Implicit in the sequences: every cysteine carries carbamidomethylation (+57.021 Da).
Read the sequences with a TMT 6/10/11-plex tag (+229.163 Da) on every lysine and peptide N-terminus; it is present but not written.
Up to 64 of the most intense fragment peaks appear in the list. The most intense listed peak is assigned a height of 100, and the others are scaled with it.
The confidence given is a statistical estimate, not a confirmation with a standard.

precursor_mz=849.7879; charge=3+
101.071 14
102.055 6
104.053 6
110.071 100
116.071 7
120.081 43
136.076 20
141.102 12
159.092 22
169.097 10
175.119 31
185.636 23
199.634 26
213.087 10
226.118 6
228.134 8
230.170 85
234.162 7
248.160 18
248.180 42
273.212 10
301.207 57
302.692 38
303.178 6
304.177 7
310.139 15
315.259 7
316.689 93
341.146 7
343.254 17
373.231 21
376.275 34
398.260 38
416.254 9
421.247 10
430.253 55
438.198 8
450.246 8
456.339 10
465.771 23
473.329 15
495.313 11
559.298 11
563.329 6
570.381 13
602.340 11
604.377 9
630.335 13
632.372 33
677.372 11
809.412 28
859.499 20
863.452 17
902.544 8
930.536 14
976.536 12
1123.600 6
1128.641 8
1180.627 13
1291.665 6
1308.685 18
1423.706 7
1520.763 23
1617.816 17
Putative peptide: APPHINAPPDQGFLWNIFQR, probability 99%
PTMs: only the fixed ones
Molecular formula: C117[13C]4H176N31[15N]O29
Calculated monoisotopic mass: 2546.3386 Da
Precursor error: +1.3 ppm
Share of listed intensity explained: 75%
Backbone bonds with an ion: 19 of 19
Species: Oreochromis niloticus
Neutral mass: 2546.342 Da
Fragment matches: imm H 110.071; b4 2+ 316.689; cleaved tag 230.170; b1 301.207; b6 2+ 430.253; imm F 120.081; b2 398.260; b4 632.372; y1 175.119; y13 2+ 809.412; b7 2+ 465.771; y12 1520.763; imm W 159.092; b5 2+ 373.231; b6 859.499; y10 1308.685; y13 1617.816; y6 863.452; int PPD 310.139; imm Q 101.071; b7 930.536; int PPHINA 630.335; y9 1180.627; int AP-CO 141.102; y7 976.536; int PPHIN 559.298; y5 677.372; b3 495.313; a1 273.212; int PD 213.087; b6-H2O 2+ 421.247; int AP 169.097; a4 604.377; y3 450.246; int IN 228.134; int PPDQ 438.198; a7 902.544; int PDQ 341.146; y11 1423.706; y8 1123.600; y4 563.329; y2 303.178; y10-NH3 1291.665

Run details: Sample organism: Oreochromis niloticus niloticus. Experimental condition: fraction: 10. Enzymatic digestion was performed using trypsin. Instrument and fragmentation method: Q Exactive, HCD.